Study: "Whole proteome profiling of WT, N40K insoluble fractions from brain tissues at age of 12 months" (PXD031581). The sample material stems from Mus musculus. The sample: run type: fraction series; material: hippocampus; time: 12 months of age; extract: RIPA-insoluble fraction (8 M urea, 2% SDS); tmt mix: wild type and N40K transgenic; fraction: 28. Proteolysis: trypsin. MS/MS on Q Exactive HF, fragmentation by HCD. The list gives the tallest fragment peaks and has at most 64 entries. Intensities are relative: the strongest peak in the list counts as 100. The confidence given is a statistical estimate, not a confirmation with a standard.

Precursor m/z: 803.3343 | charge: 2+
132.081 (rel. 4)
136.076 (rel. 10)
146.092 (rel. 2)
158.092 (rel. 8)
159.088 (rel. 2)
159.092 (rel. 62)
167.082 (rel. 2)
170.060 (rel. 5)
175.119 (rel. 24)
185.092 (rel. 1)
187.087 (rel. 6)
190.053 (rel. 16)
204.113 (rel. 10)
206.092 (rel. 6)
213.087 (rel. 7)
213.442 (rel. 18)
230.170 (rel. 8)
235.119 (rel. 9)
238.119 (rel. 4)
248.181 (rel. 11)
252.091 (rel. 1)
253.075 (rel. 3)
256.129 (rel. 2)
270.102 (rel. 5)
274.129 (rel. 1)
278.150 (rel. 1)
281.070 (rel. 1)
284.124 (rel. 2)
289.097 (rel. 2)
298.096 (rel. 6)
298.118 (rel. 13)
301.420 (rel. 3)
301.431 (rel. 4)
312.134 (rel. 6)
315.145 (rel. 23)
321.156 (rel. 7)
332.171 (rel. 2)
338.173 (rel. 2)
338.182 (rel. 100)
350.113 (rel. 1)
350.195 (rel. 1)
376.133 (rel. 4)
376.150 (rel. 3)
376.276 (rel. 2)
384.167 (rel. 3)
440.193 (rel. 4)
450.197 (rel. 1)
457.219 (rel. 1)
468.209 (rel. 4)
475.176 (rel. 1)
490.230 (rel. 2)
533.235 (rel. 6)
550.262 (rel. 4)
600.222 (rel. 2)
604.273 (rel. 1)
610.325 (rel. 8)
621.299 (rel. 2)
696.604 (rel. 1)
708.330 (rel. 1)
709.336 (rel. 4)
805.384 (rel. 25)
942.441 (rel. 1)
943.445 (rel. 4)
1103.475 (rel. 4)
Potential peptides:
1. [Acetyl]-M[Oxidation]WQC[Carbamidomethyl]HPSAPDYR	99%
Chemical formula: C69H96N20O21S2; Error: +2.5 ppm; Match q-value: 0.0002
Annotated peaks:
  136.076 immonium Y
  158.092 y1-NH3
  159.092 immonium W
  167.082 internal PS-H2O
  175.119 y1
  185.092 internal PS
  190.053 b1
  213.087 internal PD
  235.119 internal HP
  238.119 internal PSA-H2O
  256.129 internal PSA
  270.102 internal C[Carbamidomethyl]H-CO
  284.124 internal APD
  289.097 internal QC[Carbamidomethyl]
  298.096 internal C[Carbamidomethyl]H
  312.134 b2-CH4SO
  315.145 internal WQ
  321.156 y2-NH3
  338.182 y2
  376.133 b2
  376.150 internal PDY
  440.193 b3-CH4SO
  468.209 internal PSAPD
  475.176 internal WQC[Carbamidomethyl]
  533.235 y4-NH3
  550.262 y4
  600.222 b4-CH4SO
  604.273 y5-NH3
  621.299 y5
  708.330 y6
  805.384 y7
  942.441 y8